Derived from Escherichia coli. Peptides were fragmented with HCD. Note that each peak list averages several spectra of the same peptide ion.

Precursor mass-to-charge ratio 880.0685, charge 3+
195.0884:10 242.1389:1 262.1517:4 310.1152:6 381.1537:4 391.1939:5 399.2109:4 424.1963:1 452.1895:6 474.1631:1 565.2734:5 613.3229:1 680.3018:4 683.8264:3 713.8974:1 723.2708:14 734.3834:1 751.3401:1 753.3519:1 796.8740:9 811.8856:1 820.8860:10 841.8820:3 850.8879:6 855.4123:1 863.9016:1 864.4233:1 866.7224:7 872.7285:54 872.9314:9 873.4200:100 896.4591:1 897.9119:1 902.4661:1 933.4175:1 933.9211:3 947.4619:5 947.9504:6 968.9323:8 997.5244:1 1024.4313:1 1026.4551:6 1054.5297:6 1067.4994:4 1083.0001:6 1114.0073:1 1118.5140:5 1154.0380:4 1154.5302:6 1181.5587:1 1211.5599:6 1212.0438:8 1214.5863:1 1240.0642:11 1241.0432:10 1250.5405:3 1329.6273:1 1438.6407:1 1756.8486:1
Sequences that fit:
#1 HGDAALDAASDSVRPLTTHGC[Carbamidomethyl]DESR | confident, 99%
Modifications: carbamidomethylation on C21
Elemental formula: C105H168N36O42S
Monoisotopic mass: 2637.1838 Da
Backbone bonds with an ion: 12 of 24
Residues the ladder does not order: H1-G2, A9-D11, S12-R14, P15-H19, G20-D22, S24-R25
Assigned peaks: 262.1517 y2, 391.1939 y3, 723.2708 y6, 195.0884 b2, 310.1152 b3, 381.1537 b4, 452.1895 b5, 565.2734 b6, 680.3018 b7, 751.3401 b8, 1024.4313 b11, 683.8264 b14++, 424.1963 a5